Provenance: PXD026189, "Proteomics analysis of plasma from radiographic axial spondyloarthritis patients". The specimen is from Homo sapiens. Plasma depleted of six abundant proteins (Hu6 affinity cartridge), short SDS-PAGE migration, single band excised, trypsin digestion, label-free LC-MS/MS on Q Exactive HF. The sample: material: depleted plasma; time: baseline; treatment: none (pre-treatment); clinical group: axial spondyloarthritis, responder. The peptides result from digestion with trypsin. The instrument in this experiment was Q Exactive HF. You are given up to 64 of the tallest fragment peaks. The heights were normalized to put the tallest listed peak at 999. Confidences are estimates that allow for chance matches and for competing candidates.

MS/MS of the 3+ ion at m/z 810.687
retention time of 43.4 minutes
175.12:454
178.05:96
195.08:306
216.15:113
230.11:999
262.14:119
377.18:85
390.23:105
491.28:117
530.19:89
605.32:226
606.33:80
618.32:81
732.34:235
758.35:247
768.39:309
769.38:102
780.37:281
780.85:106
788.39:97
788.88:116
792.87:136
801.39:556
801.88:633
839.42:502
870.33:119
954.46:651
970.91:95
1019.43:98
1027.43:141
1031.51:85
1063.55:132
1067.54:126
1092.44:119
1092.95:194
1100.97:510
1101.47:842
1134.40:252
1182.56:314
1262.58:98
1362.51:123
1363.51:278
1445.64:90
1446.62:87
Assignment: TQFNNNEYSQDLDAYNTKDK with a sodium ion in place of a proton (+21.982 Da) (unlocalised) (0.90)
Measured neutral mass: 2429.039 Da
Ions assigned: 230.11 -> b2 | 262.14 -> y2 | 377.18 -> b3 | 390.23 -> y3 | 491.28 -> y4 | 530.19 -> E[Cation:Na]YSQ internal | 605.32 -> y5 | 768.39 -> y6 | 780.85 -> y13++ | 839.42 -> y7 | 870.33 -> b7 | 954.46 -> y8 | 1027.43 -> y17++ | 1067.54 -> y9 | 1092.44 -> y18-NH3++ | 1092.95 -> y18-NH3++ 13C | 1100.97 -> y18++ | 1101.47 -> y18++ 13C | 1182.56 -> y10 | 1363.51 -> b11